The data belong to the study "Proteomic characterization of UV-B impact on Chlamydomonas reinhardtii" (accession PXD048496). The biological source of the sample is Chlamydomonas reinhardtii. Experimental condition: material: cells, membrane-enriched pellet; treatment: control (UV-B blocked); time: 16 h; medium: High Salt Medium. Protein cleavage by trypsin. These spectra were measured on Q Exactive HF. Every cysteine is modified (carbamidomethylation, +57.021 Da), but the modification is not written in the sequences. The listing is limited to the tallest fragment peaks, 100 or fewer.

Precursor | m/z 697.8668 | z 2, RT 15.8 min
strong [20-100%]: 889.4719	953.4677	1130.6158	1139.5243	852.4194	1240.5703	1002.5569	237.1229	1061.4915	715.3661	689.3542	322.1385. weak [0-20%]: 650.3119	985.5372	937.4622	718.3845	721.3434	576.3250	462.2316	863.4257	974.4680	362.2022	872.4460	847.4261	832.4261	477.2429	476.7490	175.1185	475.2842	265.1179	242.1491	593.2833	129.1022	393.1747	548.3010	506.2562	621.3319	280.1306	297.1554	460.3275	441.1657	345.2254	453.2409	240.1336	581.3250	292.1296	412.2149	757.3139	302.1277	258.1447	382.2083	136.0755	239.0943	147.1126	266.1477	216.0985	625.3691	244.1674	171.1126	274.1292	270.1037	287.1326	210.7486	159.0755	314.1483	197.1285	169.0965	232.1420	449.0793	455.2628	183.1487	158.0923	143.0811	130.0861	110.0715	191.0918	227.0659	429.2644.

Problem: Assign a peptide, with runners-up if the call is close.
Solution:
#1 TYGAIGQQTLSQK (prob. 99%)

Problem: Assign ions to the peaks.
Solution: 147.1126: y1, 362.2022: y3, 475.2842: y4, 576.3250: y5, 889.4719: y8, 1002.5569: y9, 1130.6158: y11, 265.1179: b2, 322.1385: b3, 393.1747: b4, 506.2562: b5, 129.1022: y1-H2O, 130.0861: y1-NH3, 258.1447: y2-NH3, 872.4460: y8-NH3, 985.5372: y9-NH3, 237.1229: a2, 689.3542: precursor-NH3++, 242.1491: internal GAI, 292.1296: internal YGA, 136.0755: Y immonium
Looks chimeric with: GVTGETYNIGTER (2+), giving 175.1185: y1, 462.2316: y4, 852.4194: y7, 953.4677: y8, 1139.5243: y10, 1240.5703: y11